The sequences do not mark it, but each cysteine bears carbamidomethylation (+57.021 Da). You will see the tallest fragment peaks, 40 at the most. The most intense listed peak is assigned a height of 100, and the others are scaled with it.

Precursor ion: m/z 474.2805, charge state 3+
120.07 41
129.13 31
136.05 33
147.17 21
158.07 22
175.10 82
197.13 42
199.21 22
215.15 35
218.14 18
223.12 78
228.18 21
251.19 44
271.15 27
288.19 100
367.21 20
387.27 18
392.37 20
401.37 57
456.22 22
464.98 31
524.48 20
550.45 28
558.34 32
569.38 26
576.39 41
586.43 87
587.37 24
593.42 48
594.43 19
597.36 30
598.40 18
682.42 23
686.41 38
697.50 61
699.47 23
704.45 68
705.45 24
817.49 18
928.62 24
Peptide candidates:
#1 EILHTQLNAILR 99%
Theoretical neutral mass: 1419.8198 Da
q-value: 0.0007
Identified fragments:
120.07 41 ?
129.13 31 ?
136.05 33 ?
147.17 21 ?
158.07 22 y1-NH3
175.10 82 y1
197.13 42 ?
199.21 22 ?
215.15 35 a2
218.14 18 ?
223.12 78 ?
228.18 21 ?
251.19 44 ?
271.15 27 y2-NH3
288.19 100 y2
367.21 20 ?
387.27 18 ?
392.37 20 ?
401.37 57 y3
456.22 22 ?
464.98 31 y8²⁺
524.48 20 y9-H2O²⁺
550.45 28 ?
558.34 32 b10-H2O²⁺
569.38 26 y5-NH3
576.39 41 b5-H2O
586.43 87 y5
587.37 24 y5 13C
593.42 48 ?
594.43 19 ?
597.36 30 ?
598.40 18 ?
682.42 23 ?
686.41 38 ?
697.50 61 ?
699.47 23 y6
704.45 68 ?
705.45 24 ?
817.49 18 b7-H2O
928.62 24 y8

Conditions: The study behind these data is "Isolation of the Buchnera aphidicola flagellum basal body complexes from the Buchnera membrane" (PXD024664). The sample under study is from Buchnera aphidicola str. APS (Acyrthosiphon pisum). Conditions of this sample: strain: APS (symbiont of Acyrthosiphon pisum); material: Buchnera cells isolated from pea aphids; host: Acyrthosiphon pisum line LSR1, 4th instar. Digestion protease: trypsin. For these measurements the instrument was Orbitrap Fusion. The fragment scans are low resolution (about ±0.5 m/z).